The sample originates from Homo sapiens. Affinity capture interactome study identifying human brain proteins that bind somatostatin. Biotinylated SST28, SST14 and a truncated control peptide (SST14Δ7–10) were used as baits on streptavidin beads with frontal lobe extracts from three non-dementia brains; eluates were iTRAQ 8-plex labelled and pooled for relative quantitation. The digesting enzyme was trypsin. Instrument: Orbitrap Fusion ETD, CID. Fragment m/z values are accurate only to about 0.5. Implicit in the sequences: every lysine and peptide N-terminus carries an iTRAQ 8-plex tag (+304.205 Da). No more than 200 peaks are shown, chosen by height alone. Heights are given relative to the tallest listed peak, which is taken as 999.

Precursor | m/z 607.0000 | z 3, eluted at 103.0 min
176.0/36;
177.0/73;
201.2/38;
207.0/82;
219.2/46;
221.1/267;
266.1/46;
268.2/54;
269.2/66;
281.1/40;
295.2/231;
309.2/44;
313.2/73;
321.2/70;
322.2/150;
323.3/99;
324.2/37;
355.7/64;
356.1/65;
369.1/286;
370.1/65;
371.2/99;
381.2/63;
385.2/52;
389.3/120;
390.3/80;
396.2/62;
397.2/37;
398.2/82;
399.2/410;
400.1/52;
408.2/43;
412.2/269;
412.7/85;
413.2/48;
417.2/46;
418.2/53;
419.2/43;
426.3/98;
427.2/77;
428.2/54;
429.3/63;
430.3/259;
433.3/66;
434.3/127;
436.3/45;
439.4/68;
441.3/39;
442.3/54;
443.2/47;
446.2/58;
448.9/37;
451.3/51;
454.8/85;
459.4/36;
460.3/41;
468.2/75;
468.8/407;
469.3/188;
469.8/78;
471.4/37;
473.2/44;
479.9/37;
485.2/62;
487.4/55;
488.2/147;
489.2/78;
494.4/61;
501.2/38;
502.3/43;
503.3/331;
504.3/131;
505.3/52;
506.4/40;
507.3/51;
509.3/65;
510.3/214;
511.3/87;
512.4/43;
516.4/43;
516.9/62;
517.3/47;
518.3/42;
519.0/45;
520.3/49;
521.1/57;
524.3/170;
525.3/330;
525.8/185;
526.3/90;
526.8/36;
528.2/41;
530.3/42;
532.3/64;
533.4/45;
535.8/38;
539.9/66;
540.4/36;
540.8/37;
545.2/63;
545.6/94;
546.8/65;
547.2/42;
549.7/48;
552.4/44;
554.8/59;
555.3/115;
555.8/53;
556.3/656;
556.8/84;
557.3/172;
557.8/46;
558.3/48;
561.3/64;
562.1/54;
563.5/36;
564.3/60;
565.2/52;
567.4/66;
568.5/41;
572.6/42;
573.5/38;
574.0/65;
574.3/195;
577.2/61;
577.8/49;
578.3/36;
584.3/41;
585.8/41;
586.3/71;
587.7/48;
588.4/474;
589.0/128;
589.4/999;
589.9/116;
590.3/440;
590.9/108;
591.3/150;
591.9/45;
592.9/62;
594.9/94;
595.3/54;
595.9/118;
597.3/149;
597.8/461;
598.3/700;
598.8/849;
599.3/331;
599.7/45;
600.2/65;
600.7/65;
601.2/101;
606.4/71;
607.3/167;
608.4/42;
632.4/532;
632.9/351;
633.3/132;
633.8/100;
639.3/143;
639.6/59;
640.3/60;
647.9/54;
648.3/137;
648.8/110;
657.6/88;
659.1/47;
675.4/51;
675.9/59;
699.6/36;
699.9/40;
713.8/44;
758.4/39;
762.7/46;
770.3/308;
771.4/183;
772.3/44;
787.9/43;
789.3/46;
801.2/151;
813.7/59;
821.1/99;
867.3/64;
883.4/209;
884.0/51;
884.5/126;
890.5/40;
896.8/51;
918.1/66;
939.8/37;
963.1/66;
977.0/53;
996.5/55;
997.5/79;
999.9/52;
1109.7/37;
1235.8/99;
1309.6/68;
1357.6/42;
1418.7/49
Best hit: NHPGLLLMDTTFR (0.99)
Elemental formula: C74[13C]7H131N22[15N]O22S
Theoretical neutral mass: 1817.9765 Da
Mass error: +0.9 ppm
Share of listed intensity explained: 17%
Bonds covered: 8 of 12
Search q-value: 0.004
Observed mass: 1817.978 Da
Order not fixed by the main ion series: N1-H2, P3-G4, F12-R13
Peak identities:
556.3	b2
632.4	y11++
468.8	b6++
525.3	b7++
770.3	y6
412.2	b5++
883.4	y7
771.4	y6 iso1
524.3	y4
322.2	y2
639.3	y5
648.3	b9++
555.3	y9++
601.2	parent-H2O+++
996.5	y8